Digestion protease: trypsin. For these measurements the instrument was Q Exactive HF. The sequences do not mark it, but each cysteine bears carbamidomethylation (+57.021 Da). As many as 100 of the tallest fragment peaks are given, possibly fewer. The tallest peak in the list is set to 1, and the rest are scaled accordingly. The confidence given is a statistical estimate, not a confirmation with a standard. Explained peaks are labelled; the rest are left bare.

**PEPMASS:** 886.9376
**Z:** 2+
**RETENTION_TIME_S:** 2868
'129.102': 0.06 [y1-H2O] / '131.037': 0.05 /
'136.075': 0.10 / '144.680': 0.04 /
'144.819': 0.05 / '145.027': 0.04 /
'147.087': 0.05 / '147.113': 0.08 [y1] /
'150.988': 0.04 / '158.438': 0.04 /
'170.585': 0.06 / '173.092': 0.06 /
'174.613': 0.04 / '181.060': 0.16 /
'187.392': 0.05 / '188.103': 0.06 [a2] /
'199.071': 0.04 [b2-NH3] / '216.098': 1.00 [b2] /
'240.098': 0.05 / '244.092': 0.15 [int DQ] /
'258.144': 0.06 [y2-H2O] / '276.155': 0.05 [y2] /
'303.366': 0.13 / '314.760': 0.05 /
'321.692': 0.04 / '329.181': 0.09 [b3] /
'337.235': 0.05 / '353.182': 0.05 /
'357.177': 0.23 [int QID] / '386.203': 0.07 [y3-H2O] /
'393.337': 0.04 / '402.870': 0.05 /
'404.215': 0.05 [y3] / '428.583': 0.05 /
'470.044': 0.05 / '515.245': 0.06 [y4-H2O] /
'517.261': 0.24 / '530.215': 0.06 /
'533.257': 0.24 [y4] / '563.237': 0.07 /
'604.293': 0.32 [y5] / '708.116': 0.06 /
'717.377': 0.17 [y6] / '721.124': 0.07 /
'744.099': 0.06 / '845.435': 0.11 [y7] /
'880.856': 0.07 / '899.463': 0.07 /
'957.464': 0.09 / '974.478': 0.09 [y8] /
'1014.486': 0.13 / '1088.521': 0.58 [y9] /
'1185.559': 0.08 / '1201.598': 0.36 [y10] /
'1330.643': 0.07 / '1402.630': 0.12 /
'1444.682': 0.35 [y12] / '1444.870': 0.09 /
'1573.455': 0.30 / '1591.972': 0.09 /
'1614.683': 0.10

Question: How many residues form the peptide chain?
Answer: It has 15 residues.

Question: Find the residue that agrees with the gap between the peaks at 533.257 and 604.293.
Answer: The spacing of 71.036 matches alanine (A), whose residue mass is 71.037.

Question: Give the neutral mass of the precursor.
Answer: First m/z − 1.00728, then × 2: 1771.861 Da.

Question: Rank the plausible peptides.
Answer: SQIDQLNEQLAEQEK (prob. 0.99)

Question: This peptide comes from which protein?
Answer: Putative cyln2 (Cytoplasmic linker protein-115) (Clip-115) (A0A3Q0KGG5), residues 556 to 570; the same sequence is also encoded elsewhere (other genes: 1).

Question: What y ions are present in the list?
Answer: y1, y2, y3, y4, y5, y6, y7, y8, y9, y10 and y12.